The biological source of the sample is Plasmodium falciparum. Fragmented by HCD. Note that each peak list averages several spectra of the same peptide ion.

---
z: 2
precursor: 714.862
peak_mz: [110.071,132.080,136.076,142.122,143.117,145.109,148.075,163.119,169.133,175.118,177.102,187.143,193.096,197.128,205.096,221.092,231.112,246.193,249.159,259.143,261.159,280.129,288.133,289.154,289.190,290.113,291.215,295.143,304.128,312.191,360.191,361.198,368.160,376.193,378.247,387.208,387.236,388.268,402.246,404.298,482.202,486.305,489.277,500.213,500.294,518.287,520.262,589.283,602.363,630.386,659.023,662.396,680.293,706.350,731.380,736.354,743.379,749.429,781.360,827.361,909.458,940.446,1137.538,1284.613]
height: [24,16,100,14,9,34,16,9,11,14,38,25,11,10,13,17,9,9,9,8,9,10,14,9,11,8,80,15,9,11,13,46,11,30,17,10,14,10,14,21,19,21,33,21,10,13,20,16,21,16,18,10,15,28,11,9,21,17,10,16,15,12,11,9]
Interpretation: [+144.1021]-FNNC[+57.0215]FIISNR (99%)
Mods: an iTRAQ 4-plex tag on the N-terminus and carbamidomethylation on C4
Formula: C60[13C]3H97N18[15N]O17S
Intensity explained: 23%
Stretches of unproven order: S8-N9
Explained peaks: whole tag 145.11, y4 489.28, y3 376.19, p-NH3(2+) 706.35, y5 602.36, b3 520.26, y6 749.43, b5 827.36, b4 680.29, y7 909.46, y1 175.12, b6 940.45, y9 1137.54